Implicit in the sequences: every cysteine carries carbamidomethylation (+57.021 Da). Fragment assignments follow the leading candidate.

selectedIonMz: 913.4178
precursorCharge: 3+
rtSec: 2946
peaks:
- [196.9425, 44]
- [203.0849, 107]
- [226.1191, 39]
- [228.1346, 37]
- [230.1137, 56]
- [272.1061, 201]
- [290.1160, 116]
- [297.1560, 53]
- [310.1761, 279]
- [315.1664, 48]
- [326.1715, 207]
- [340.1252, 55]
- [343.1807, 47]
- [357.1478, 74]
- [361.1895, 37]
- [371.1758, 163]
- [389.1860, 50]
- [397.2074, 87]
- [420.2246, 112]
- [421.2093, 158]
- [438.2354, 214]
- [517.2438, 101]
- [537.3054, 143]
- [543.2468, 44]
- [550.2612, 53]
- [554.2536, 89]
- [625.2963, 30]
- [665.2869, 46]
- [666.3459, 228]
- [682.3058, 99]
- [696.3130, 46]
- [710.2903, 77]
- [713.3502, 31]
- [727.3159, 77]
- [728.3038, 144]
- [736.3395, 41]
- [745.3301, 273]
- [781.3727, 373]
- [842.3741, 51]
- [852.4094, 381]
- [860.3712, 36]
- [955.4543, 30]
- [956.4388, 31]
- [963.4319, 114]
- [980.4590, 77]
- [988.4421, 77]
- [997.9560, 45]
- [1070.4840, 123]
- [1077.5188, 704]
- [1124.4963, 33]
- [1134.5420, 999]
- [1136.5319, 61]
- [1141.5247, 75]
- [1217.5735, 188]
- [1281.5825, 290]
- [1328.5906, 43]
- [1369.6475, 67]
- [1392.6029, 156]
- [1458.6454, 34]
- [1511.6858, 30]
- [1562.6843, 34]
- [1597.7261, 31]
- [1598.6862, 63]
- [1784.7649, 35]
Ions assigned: 203.0849 b2 | 226.1191 int. PQ | 228.1346 int. VQ | 230.1137 int. TQ | 272.1061 b3-H2O | 290.1160 b3 | 297.1560 int. PQA | 310.1761 y2 | 315.1664 int. SVQ | 326.1715 int. PLD | 361.1895 a4 | 371.1758 b4-H2O | 389.1860 b4 | 397.2074 int. PLDA | 420.2246 y3-H2O | 421.2093 y3-NH3 | 438.2354 y3 | 517.2438 b5 | 537.3054 y4 | 666.3459 y5 | 696.3130 y12-H2O^2+ | 727.3159 b8-H2O | 728.3038 b8-NH3 | 745.3301 b8 | 781.3727 y6 | 842.3741 b9 | 852.4094 y7 | 955.4543 b10 | 963.4319 y8-NH3 | 980.4590 y8 | 1070.4840 b11 | 1077.5188 y9 | 1124.4963 b12-NH3 | 1134.5420 y10 | 1141.5247 b12 | 1217.5735 y11-CH4SO | 1281.5825 y11 | 1392.6029 y12-NH3 | 1597.7261 y14
Proposed peptides:
  MASVQGGNPLDASTQM[+15.9949]GPQADEVQYK (0.99)
Mods: oxidation on M16
Molecular formula: C113H180N32O43S2
Monoisotopic mass: 2737.2323 Da
Intensity explained: 84%
Backbone bonds with an ion: 19 of 25
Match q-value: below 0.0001
Measured neutral mass: 2737.232 Da
Order not fixed by the main ion series: M1-A2, G6-N8, S13-Q15, Y25-K26

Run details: The material is from Sordaria macrospora. Experimental condition: strain: R19027 (wild type); genotype: wild type; genome: PRJNA391581; material: mycelium; time: 7 days; medium: BMM liquid medium; method: trypsin digestion, pH 8. Protease used: trypsin.